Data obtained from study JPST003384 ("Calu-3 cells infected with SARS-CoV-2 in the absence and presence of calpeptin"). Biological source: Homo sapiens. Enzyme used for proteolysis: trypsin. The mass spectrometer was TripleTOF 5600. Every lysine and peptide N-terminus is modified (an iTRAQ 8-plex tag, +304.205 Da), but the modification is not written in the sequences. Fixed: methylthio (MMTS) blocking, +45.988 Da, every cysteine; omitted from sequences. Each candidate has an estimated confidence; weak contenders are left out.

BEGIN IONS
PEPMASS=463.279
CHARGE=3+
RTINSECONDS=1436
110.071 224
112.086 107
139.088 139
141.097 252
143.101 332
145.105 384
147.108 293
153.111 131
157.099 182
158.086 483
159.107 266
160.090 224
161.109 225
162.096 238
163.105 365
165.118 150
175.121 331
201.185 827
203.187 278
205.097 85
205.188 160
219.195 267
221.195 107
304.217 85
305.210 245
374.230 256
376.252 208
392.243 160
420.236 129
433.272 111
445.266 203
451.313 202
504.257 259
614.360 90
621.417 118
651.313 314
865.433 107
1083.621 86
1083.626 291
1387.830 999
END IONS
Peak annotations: y1 175.121; y3++ 160.090; y5 504.257; y6 651.313; prec 1387.830; immonium R-NH3 112.086; whole tag 305.210
Candidate sequences:
  KFGQGSR (90%)
Mods: only the fixed ones | Intensity explained: 25% | Bond coverage: 4 of 6 | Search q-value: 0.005 | Neutral mass: 1386.815 Da | Order not shown by the fragments: G3-Q4, G5-S6